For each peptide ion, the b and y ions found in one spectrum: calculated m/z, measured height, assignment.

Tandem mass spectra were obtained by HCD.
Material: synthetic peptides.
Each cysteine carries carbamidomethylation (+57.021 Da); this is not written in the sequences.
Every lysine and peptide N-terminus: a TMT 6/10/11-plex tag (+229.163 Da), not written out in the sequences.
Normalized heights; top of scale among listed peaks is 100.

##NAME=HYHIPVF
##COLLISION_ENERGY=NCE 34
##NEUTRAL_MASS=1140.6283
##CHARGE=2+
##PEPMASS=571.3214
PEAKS
	166.0863   2% [y1]
	265.1547   13% [y2]
	362.2074   54% [y3]
	367.2291   19% [b1]
	390.7213   30% [b4++]
	439.2477   11% [b5++]
	475.2915   5% [y4]
	488.7820   6% [b6++]
	530.2924   30% [b2]
	667.3514   100% [b3]
	780.4354   51% [b4]
//

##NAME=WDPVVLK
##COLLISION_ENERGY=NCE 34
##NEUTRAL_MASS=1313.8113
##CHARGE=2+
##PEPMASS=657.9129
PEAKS
	376.2757   19% [y1]
	416.2495   18% [b1]
	489.3598   14% [y2]
	531.2765   100% [b2]
	588.4282   9% [y3]
	628.3292   1% [b3]
	687.4966   2% [y4]
	727.3976   5% [b4]
	784.5494   68% [y5]
	826.4661   6% [b5]
	899.5764   10% [y6]
	939.5501   4% [b6]
//

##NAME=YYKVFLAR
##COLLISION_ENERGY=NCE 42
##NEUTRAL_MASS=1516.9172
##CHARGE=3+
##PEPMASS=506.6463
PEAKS
	175.1190   100% [y1]
	246.1561   12% [y2]
	359.2401   9% [y3]
	393.2336   33% [b1]
	457.2810   60% [b3++]
	481.8211   7% [y6++]
	506.3085   38% [y4]
	506.8152   72% [b4++]
	556.2969   14% [b2]
	563.3527   18% [y7++]
	580.3494   59% [b5++]
	605.3770   14% [y5]
	636.8915   12% [b6++]
	672.4100   11% [b7++]
	962.6348   2% [y6]
//

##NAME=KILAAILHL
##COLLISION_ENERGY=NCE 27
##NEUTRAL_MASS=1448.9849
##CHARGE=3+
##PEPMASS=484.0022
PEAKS
	269.1608   22% [y2]
	294.2177   1% [b1++]
	350.7597   1% [b2++]
	382.2449   2% [y3]
	407.3018   2% [b3++]
	442.8203   3% [b4++]
	478.3389   29% [b5++]
	534.8809   61% [b6++]
	591.4229   100% [b7++]
	659.9524   2% [b8++]
//

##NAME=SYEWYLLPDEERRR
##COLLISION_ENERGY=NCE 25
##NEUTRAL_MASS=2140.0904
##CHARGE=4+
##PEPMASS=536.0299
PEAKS
	175.1190   4% [y1]
	244.1642   1% [y3++]
	317.2022   1% [b1]
	319.8335   7% [y7+++]
	357.5282   5% [y8+++]
	373.2068   7% [y5++]
	395.2229   2% [y9+++]
	430.7203   2% [y6++]
	449.5774   4% [y10+++]
	479.2467   87% [y7++]
	480.2656   14% [b2]
	511.6038   1% [y11+++]
	535.7887   78% [y8++]
	592.3307   100% [y9++]
	609.3082   42% [b3]
	673.8624   45% [y10++]
	766.9020   5% [y11++]
	795.3875   34% [b4]
	958.4508   15% [b5]
	1071.5349   5% [b6]
//

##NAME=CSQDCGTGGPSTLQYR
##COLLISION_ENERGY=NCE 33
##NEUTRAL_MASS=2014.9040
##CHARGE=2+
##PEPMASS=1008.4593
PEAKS
	175.1190   42% [y1]
	338.1823   13% [y2]
	390.2009   51% [b1]
	466.2408   14% [y3]
	477.2329   22% [b2]
	579.3250   13% [y4]
	605.2914   24% [b3]
	680.3726   9% [y5]
	720.3184   100% [b4]
	767.4046   4% [y6]
	864.4574   19% [y7]
	880.3491   18% [b5]
	921.4789   18% [y8]
	937.3705   19% [b6]
	978.5003   32% [y9]
	1038.4182   25% [b7]
	1079.5480   11% [y10]
	1095.4397   26% [b8]
	1136.5695   26% [y11]
	1152.4612   48% [b9]
	1249.5139   2% [b10]
	1296.6001   100% [y12]
	1336.5459   8% [b11]
	1411.6271   23% [y13]
	1437.5936   10% [b12]
	1539.6857   11% [y14]
	1550.6776   7% [b13]
	1626.7177   27% [y15]
	1678.7362   6% [b14]
	1841.7996   12% [b15]
//

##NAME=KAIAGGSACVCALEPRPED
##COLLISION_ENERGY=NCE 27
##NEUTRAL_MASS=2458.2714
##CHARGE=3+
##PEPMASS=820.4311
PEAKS
	294.2177   5% [b1++]
	329.7362   11% [b2++]
	360.1401   8% [y3]
	386.2783   30% [b3++]
	421.7968   23% [b4++]
	450.3076   11% [b5++]
	478.8183   11% [b6++]
	522.3343   28% [b7++]
	543.7479   6% [y9++]
	557.8528   32% [b8++]
	587.4281   5% [b1]
	613.2940   100% [y5]
	637.8682   68% [b9++]
	687.4024   56% [b10++]
	742.3366   23% [y6]
	767.4177   41% [b11++]
	771.5493   4% [b3]
	802.9363   41% [b12++]
	842.5864   6% [b4]
	855.4207   22% [y7]
	859.4783   32% [b13++]
	923.9996   49% [b14++]
	926.4578   23% [y8]
	1043.6614   6% [b7]
	1086.4884   37% [y9]
	1114.6985   7% [b8]
	1345.5875   8% [y11]
	1688.7367   3% [y16]
//

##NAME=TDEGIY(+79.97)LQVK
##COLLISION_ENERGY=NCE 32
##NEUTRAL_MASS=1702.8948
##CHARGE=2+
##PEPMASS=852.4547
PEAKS
	331.2179   22% [b1]
	376.2757   95% [y1]
	446.2448   100% [b2]
	475.3441   35% [y2]
	575.2874   52% [b3]
	603.4027   24% [y3]
	632.3089   21% [b4]
	716.4868   17% [y4]
	745.3929   30% [b5]
	959.5165   17% [y5]
	988.4226   17% [b6]
	1072.6005   5% [y6]
	1101.5067   12% [b7]
	1129.6219   26% [y7]
	1229.5653   19% [b8]
	1258.6646   12% [y8]
	1328.6337   14% [b9]
	1373.6915   6% [y9]
//

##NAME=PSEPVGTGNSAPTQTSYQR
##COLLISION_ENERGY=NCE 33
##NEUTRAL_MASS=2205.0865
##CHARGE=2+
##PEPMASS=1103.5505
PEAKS
	175.1190   38% [y1]
	303.1775   7% [y2]
	414.2550   45% [b2]
	466.2408   8% [y3]
	543.2976   100% [b3]
	553.2729   12% [y4]
	640.3503   16% [b4]
	654.3206   10% [y5]
	739.4188   26% [b5]
	782.3792   8% [y6]
	796.4402   18% [b6]
	897.4879   11% [b7]
	980.4796   31% [y8]
	1051.5167   16% [y9]
	1068.5522   10% [b9]
	1138.5487   13% [y10]
	1155.5844   13% [b10]
	1226.6215   23% [b11]
	1309.6132   10% [y12]
	1467.6823   13% [y14]
	1663.8035   23% [y16]
//

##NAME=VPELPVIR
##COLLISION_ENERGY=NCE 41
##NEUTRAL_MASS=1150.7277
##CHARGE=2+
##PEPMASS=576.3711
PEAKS
	175.1190   62% [y1]
	288.2030   7% [y2]
	329.2386   73% [b1]
	387.2714   1% [y3]
	426.2914   2% [b2]
	484.3242   25% [y4]
	555.3340   42% [b3]
	597.4083   53% [y5]
	668.4180   52% [b4]
	726.4509   6% [y6]
	765.4708   5% [b5]
	823.5036   100% [y7]
	864.5392   10% [b6]
//

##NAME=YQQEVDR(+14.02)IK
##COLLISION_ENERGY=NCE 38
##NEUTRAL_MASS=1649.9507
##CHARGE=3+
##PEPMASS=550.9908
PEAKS
	330.2419   100% [y3++]
	376.2757   77% [y1]
	387.7554   4% [y4++]
	393.2336   34% [b1]
	437.2896   39% [y5++]
	489.3598   57% [y2]
	501.8109   5% [y6++]
	521.2921   38% [b2]
	565.8402   10% [y7++]
	581.8063   21% [b7++]
	629.8694   24% [y8++]
	638.3484   3% [b8++]
	649.3507   29% [b3]
	659.4766   6% [y3]
	774.5035   2% [y4]
	778.3933   47% [b4]
	873.5719   2% [y5]
	877.4617   10% [b5]
	992.4886   33% [b6]
	1002.6145   2% [y6]
	1130.6731   3% [y7]
//